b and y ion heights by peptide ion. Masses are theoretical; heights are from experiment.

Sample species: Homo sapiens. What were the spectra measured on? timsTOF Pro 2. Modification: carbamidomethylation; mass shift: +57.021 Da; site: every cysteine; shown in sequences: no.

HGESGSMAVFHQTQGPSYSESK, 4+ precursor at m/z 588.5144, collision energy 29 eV
[
pic 324.130 / 49 <b3>
pic 555.216 / 20 <b6>
pic 686.256 / 86 <b7>
pic 757.293 / 100 <b8>
pic 854.389 / 90 <y8>
pic 1003.430 / 24 <b10>
]

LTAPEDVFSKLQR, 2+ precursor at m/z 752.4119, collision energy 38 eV
[
pic 286.176 / 18 <b3>
pic 544.357 / 56 <y4>
pic 631.389 / 100 <y5>
pic 778.457 / 49 <y6>
pic 877.525 / 54 <y7>
pic 992.552 / 40 <y8>
pic 1121.595 / 37 <y9>
pic 1218.648 / 46 <y10>
pic 1289.685 / 63 <y11>
pic 1329.705 / 42 <b12>
]

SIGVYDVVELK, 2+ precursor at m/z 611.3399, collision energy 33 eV
[
pic 201.123 / 87 <b2>
pic 258.145 / 100 <b3>
pic 357.213 / 12 <b4>
pic 389.239 / 63 <y3>
pic 488.308 / 60 <y4>
pic 587.376 / 12 <y5>
pic 702.403 / 78 <y6>
pic 865.467 / 57 <y7>
pic 1021.556 / 54 <y9>
]

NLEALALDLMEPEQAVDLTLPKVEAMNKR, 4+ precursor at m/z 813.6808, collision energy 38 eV
[
pic 228.134 / 20 <b2>
pic 357.177 / 42 <b3>
pic 428.214 / 35 <b4>
pic 536.800 / 46 <y9^2>
pic 541.298 / 17 <b5>
pic 548.297 / 7 <y4>
pic 593.342 / 41 <y10^2>
pic 612.335 / 34 <b6>
pic 619.334 / 49 <y5>
pic 643.866 / 7 <y11^2>
pic 700.408 / 29 <y12^2>
pic 725.419 / 34 <b7>
pic 748.377 / 53 <y6>
pic 757.922 / 8 <y13^2>
pic 807.456 / 34 <y14^2>
pic 840.446 / 28 <b8>
pic 842.974 / 46 <y15^2>
pic 847.445 / 33 <y7>
pic 907.004 / 100 <y16^2>
pic 953.530 / 43 <b9>
pic 971.525 / 17 <y17^2>
pic 975.540 / 22 <y8>
pic 1020.051 / 67 <y18^2>
pic 1072.593 / 41 <y9>
pic 1084.571 / 8 <b10>
pic 1084.573 / 47 <y19^2>
pic 1150.093 / 9 <y20^2>
pic 1185.677 / 32 <y10>
pic 1206.635 / 16 <y21^2>
pic 1213.613 / 8 <b11>
pic 1252.669 / 14 <b23^2>
pic 1264.148 / 36 <y22^2>
pic 1286.725 / 22 <y11>
pic 1320.690 / 35 <y23^2>
pic 1356.209 / 34 <y24^2>
pic 1399.809 / 43 <y12>
pic 1514.836 / 16 <y13>
pic 1613.904 / 8 <y14>
pic 1684.941 / 9 <y15>
]

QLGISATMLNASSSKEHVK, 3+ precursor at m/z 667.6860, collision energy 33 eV
[
pic 246.181 / 26 <y2>
pic 299.171 / 36 <b3>
pic 407.725 / 23 <y7^2>
pic 451.241 / 29 <y8^2>
pic 486.759 / 47 <y9^2>
pic 512.283 / 28 <y4>
pic 543.781 / 49 <y10^2>
pic 600.323 / 100 <y11^2>
pic 640.378 / 45 <y5>
pic 665.843 / 60 <y12^2>
pic 671.372 / 45 <b7>
pic 716.367 / 58 <y13^2>
pic 727.410 / 67 <y6>
pic 751.885 / 38 <y14^2>
pic 795.401 / 29 <y15^2>
pic 814.442 / 12 <y7>
pic 880.454 / 83 <y17^2>
pic 901.474 / 45 <y8>
pic 927.973 / 12 <b18^2>
pic 972.511 / 12 <y9>
pic 1086.554 / 59 <y10>
pic 1199.638 / 48 <y11>
pic 1431.726 / 12 <y13>
]

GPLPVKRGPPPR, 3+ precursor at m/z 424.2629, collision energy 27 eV
[
pic 268.166 / 8 <b3>
pic 272.172 / 13 <y2>
pic 340.204 / 12 <y6^2>
pic 365.218 / 5 <b4>
pic 369.224 / 7 <y3>
pic 404.251 / 28 <y7^2>
pic 453.785 / 42 <y8^2>
pic 466.277 / 2 <y4>
pic 502.312 / 100 <y9^2>
pic 523.299 / 48 <y5>
pic 558.854 / 50 <y10^2>
pic 607.380 / 8 <y11^2>
pic 748.483 / 7 <b7>
pic 807.495 / 5 <y7>
]

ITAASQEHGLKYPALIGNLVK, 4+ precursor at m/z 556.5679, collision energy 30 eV
[
pic 246.181 / 61 <y2>
pic 462.797 / 100 <y9^2>
pic 530.330 / 94 <y5>
pic 544.329 / 42 <y10^2>
pic 643.414 / 92 <y6>
pic 756.498 / 32 <y7>
pic 761.959 / 66 <y14^2>
pic 827.535 / 61 <y8>
pic 847.467 / 69 <b16^2>
pic 895.427 / 16 <b9>
pic 924.588 / 81 <y9>
pic 932.999 / 66 <b18^2>
pic 934.025 / 79 <y17^2>
pic 1087.651 / 63 <y10>
]

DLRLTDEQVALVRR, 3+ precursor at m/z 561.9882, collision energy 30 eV
[
pic 272.190 / 47 <y4^2>
pic 357.243 / 79 <y6^2>
pic 385.219 / 43 <b3>
pic 421.272 / 52 <y7^2>
pic 430.288 / 36 <y3>
pic 485.793 / 46 <y8^2>
pic 498.303 / 42 <b4>
pic 543.307 / 74 <y9^2>
pic 543.373 / 100 <y4>
pic 593.831 / 51 <y10^2>
pic 599.351 / 11 <b5>
pic 614.410 / 22 <y5>
pic 650.373 / 62 <y11^2>
pic 713.478 / 54 <y6>
pic 714.378 / 62 <b6>
pic 728.423 / 23 <y12^2>
pic 755.423 / 57 <b13^2>
pic 843.421 / 24 <b7>
pic 971.479 / 26 <b8>
]

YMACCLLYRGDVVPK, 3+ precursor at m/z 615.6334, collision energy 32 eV
[
pic 244.166 / 100 <y2>
pic 295.111 / 30 <b2>
pic 343.234 / 27 <y3>
pic 366.148 / 13 <b3>
pic 442.302 / 22 <y4>
pic 467.261 / 65 <y8^2>
pic 523.803 / 29 <y9^2>
pic 526.179 / 18 <b4>
pic 580.345 / 38 <y10^2>
pic 644.785 / 13 <b10^2>
pic 660.361 / 15 <y11^2>
pic 686.209 / 15 <b5>
pic 740.376 / 45 <y12^2>
pic 770.452 / 22 <y7>
pic 775.895 / 34 <y13^2>
pic 841.415 / 13 <y14^2>
pic 933.515 / 34 <y8>
pic 1046.599 / 23 <y9>
pic 1159.683 / 20 <y10>
pic 1319.714 / 26 <y11>
pic 1403.590 / 6 <b11>
pic 1502.659 / 7 <b12>
]

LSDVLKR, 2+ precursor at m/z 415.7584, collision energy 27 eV
[
pic 303.214 / 27 <y2>
pic 316.150 / 25 <b3>
pic 416.298 / 86 <y3>
pic 515.366 / 62 <y4>
pic 528.303 / 29 <b5>
pic 630.393 / 100 <y5>
pic 717.425 / 86 <y6>
]

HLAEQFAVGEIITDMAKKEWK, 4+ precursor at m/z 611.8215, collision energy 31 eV
[
pic 251.150 / 46 <b2>
pic 290.148 / 65 <b5^2>
pic 322.187 / 43 <b3>
pic 363.682 / 48 <b6^2>
pic 399.201 / 39 <b7^2>
pic 448.735 / 10 <b8^2>
pic 451.230 / 55 <b4>
pic 462.235 / 20 <y3>
pic 568.792 / 56 <y9^2>
pic 579.289 / 100 <b5>
pic 590.330 / 16 <y4>
pic 625.334 / 11 <y10^2>
pic 681.876 / 26 <y11^2>
pic 718.425 / 32 <y5>
pic 726.357 / 54 <b6>
pic 746.397 / 10 <y12^2>
pic 774.908 / 66 <y13^2>
pic 789.462 / 12 <y6>
pic 797.394 / 50 <b7>
pic 824.442 / 31 <y14^2>
pic 859.961 / 24 <y15^2>
pic 896.462 / 12 <b8>
pic 920.502 / 27 <y7>
pic 1035.529 / 32 <y8>
pic 1136.577 / 20 <y9>
pic 1249.661 / 43 <y10>
]